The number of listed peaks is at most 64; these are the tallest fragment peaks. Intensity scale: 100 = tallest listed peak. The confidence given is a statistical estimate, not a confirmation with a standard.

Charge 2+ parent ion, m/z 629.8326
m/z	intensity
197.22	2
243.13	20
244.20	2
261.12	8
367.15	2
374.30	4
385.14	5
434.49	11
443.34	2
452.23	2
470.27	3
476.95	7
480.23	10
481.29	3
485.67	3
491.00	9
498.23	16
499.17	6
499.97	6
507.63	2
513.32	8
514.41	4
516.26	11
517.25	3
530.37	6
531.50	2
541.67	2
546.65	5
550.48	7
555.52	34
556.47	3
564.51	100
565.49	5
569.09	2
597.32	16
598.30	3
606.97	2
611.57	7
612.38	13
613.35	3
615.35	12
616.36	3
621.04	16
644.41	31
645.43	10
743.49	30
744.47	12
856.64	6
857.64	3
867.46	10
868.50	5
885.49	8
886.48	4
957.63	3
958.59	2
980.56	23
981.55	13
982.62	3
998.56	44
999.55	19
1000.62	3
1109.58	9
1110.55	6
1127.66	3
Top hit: EGDTLVNRIEL
How sure: 99%
Not ruled out: n/a
Modified residues: none; Theoretical neutral mass: 1257.6565 Da; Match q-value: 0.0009; Protein: Green fluorescent protein (GFP, P42212); Taxon: Aequorea victoria; Order taken from the database: E1-D3
Peak labels: 564.51 b10^2; 998.56 b9; 555.52 b10-18^2; 644.41 y5; 743.49 y6; 980.56 b9-18; 243.13 y2-18; 999.55 b9 13C; 621.04 precursor-18^2; 498.23 b5-18; 597.32 b6-18; 744.47 y6 13C; 615.35 b6; 516.26 b5; 645.43 y5 13C; 867.46 b8-18; 1109.58 b10-18; 885.49 b8; 513.32 y4-17; 261.12 y2; 530.37 y4; 856.64 y7; 499.17 b5-18 13C; 385.14 b4-18; 886.48 b8 13C; 374.30 y3; 598.30 b6-18 13C; 616.36 b6 13C; 957.63 y8; 517.25 b5 13C; 1127.66 b10; 857.64 y7 13C; 958.59 y8 13C; 531.50 y4 13C

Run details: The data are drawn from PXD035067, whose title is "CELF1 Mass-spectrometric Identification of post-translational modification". The sample originates from Homo sapiens. Sample details: strain: MCF-10A; material: cells, GFP-CELF1 immunoprecipitate gel band; genotype: overexpression of GFP-tagged wild-type CELF1; extract: chymotrypsin digest. Protein digestion was performed with chymotrypsin. Mass spectrometer Orbitrap Fusion Lumos, fragmentation CID. The fragment scans are low resolution (about ±0.5 m/z).